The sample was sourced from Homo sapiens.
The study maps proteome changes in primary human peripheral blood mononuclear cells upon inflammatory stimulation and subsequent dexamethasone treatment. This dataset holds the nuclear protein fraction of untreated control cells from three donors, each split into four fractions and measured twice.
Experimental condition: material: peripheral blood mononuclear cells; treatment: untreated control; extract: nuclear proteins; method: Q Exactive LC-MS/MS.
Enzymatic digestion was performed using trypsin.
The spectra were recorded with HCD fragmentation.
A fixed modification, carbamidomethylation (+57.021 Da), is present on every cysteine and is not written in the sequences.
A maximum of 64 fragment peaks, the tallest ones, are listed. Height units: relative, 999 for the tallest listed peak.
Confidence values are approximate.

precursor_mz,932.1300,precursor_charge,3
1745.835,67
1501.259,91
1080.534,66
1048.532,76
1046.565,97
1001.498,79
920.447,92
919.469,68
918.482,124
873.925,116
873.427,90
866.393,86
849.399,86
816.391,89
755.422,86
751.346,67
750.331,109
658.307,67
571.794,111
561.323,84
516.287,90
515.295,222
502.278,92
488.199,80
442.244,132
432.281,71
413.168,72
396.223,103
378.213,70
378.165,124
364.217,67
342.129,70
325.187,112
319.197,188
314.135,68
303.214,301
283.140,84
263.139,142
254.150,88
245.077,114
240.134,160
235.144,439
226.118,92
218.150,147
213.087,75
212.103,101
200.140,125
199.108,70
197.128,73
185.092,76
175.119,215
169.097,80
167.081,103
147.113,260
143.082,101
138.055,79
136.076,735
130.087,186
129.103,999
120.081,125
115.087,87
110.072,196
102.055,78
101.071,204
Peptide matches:
1) YVDEKDVAKPSEEEQKELDEITAK at M+1 (strong, 90%)
Modifications: none; Molecular formula: C120H193N29O47; Theoretical neutral mass: 2792.3604 Da; Cleavages seen: 12 of 23; Source protein: Pre-mRNA-processing factor 17 (CDC40, O60508); Position in protein: 199-222; Organism: Homo sapiens; Residues the ladder does not order: Y1-V2, E4-D6, A8-K9, P10-Q15, E17-D19
Labelled peaks: {"101.07": "imm. Q", "102.06": "imm. E", "129.10": "y1-H2O", "130.09": "y1-NH3", "136.08": "imm. Y", "147.11": "y1", "200.14": "y2-H2O", "218.15": "y2", "235.14": "a2", "263.14": "b2", "314.14": "int PSE", "319.20": "y3", "378.17": "b3", "432.28": "y4", "488.20": "int DEKD", "561.32": "y5", "750.33": "b6", "816.39": "y14-NH3^2", "849.40": "b7", "873.43": "y15^2", "873.93": "y15^2 isotope", "918.48": "y8", "1046.57": "y9", "1048.53": "b9", "1745.84": "y15"}